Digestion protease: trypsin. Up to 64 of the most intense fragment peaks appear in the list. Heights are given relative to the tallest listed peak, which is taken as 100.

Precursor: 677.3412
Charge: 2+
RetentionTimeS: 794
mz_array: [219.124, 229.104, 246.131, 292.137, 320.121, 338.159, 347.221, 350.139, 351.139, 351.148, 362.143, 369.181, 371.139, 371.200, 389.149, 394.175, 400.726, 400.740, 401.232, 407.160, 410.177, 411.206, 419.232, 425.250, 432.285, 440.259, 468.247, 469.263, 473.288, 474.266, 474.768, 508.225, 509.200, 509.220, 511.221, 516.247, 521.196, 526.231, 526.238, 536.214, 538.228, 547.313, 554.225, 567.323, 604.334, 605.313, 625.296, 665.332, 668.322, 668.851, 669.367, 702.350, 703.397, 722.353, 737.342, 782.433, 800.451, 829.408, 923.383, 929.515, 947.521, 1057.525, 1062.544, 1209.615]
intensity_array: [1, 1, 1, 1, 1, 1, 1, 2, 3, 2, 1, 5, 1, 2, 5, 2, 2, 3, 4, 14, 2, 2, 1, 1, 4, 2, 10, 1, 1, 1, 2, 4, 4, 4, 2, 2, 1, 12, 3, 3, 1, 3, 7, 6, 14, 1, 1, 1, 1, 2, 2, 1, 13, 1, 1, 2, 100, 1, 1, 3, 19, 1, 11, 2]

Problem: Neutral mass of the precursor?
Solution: That works out to 1352.668 Da: (m/z − 1.00728) × 2.

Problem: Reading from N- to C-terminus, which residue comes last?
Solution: K, lysine.

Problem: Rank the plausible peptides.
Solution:
- GSFDFPVGDVVSK 99%

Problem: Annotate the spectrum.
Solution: b4-H2O 389.149; y8++ 400.726; b4 407.160; y4 432.285; PVGDV internal 468.247; y9++ 474.266; a5 526.231; b5-H2O 536.214; y5 547.313; b5 554.225; y6 604.334; y11++ 605.313; precursor-H2O++ 668.322; y7 703.397; y8-H2O 782.433; y8 800.451; y9-H2O 929.515; y9 947.521; y10 1062.544; y11 1209.615